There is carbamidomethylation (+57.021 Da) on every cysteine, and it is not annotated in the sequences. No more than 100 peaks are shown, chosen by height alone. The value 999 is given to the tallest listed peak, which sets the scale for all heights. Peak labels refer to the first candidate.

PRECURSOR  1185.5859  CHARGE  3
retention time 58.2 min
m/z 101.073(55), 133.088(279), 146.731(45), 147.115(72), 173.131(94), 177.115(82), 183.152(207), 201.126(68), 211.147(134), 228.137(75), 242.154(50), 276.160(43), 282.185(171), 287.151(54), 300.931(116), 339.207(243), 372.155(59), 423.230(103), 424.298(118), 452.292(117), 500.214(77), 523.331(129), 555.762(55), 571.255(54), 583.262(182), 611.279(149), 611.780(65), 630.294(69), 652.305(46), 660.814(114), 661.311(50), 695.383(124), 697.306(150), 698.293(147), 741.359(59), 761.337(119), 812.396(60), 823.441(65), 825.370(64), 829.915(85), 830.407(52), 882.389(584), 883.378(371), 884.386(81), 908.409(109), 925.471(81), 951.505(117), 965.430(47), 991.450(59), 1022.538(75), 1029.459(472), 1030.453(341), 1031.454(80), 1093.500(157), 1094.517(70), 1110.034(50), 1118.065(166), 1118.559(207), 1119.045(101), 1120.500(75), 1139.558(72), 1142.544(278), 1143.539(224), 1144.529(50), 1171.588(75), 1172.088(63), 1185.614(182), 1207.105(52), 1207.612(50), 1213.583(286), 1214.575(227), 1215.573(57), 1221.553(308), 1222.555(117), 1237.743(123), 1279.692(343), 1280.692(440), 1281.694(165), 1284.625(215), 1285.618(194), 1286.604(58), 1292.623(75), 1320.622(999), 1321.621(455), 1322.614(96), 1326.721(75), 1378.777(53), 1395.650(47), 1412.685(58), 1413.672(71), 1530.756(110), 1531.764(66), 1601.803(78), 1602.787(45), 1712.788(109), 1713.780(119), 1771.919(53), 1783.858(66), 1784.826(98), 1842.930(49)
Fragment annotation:
  101.07 imm. Q
  147.12 y1
  173.13 a2
  183.15 internal-PI-CO
  201.13 b2
  211.15 internal-PI
  228.14 internal-QV
  242.15 internal-IAG
  276.16 y2
  282.19 internal-PIA
  339.21 internal-PIAG
  372.16 internal-DQQ
  423.23 y3
  452.29 internal-PIAGI
  523.33 internal-PIAGIA
  583.26 y4
  611.28 b10++
  611.78 b10++ M+1
  630.29 b5
  652.31 b11-NH3++
  660.81 b11++
  661.31 b11++ M+1
  697.31 y5
  761.34 b6
  825.37 y6
  829.92 b15++
  882.39 y7
  908.41 b7
  965.43 b8
  1029.46 y8
  1093.50 b9
  1118.07 y21++
  1118.56 y21++ M+1
  1142.54 y9
  1143.54 y9 M+1
  1171.59 b22++
  1172.09 b22++ M+1
  1207.11 b23++
  1207.61 b23++ M+1
  1213.58 y10
  1221.55 b10
  1222.56 b10 M+1
  1284.63 y11
  1285.62 y11 M+1
  1292.62 a11
  1320.62 b11
  1321.62 b11 M+1
  1322.61 b11 M+2
  1395.65 y12-NH3
  1412.69 y12
  1530.76 b13
  1531.76 b13 M+1
  1601.80 b14
  1712.79 y15
  1713.78 y15 M+1
  1771.92 b16
  1842.93 b17
Hits:
1) TVEYHMFGQQVPIAGIAGDQQAALFGQNCFEK - very strong, 99%
Modifications: only the fixed ones
Precursor mass error: +16.9 ppm
Explained intensity: 63%
Cleavages seen: 25 of 31
Protein match: Glycerol kinase (glpK, A0AAW8RBP6)
Position in protein: 227-258
Precursor neutral mass: 3553.736 Da

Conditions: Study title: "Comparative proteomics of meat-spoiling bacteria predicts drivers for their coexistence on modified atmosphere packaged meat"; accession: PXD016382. The sample: material: bacterial cells; medium: meat simulation medium; time: exponential growth phase. Digest: trypsin. These are HCD spectra acquired on Q Exactive HF-X.